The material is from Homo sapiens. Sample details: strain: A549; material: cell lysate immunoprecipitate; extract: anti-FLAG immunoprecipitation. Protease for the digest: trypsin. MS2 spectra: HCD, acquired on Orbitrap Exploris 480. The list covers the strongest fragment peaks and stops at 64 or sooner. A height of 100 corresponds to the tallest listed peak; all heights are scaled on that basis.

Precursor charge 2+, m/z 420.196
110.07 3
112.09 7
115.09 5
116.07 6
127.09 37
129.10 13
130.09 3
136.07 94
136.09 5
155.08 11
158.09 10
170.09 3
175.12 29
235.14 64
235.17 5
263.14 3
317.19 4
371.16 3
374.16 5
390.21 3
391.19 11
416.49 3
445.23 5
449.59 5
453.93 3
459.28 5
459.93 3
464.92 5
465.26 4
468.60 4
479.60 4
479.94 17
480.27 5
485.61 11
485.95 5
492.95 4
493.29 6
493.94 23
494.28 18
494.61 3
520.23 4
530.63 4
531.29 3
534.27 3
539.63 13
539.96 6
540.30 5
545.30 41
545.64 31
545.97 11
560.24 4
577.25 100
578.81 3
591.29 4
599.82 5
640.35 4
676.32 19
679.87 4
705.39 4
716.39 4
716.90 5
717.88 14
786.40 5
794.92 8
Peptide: YVGESER (prob. 98%)
Stretches of unproven order: S5-E6
Fragment ions: 112.09 [imm(R-NH3)], 136.07 [imm(Y)], 158.09 [y1-NH3], 175.12 [y1], 235.14 [a2], 263.14 [b2], 374.16 [y3-NH3], 391.19 [y3], 520.23 [y4], 577.25 [y5], 676.32 [y6]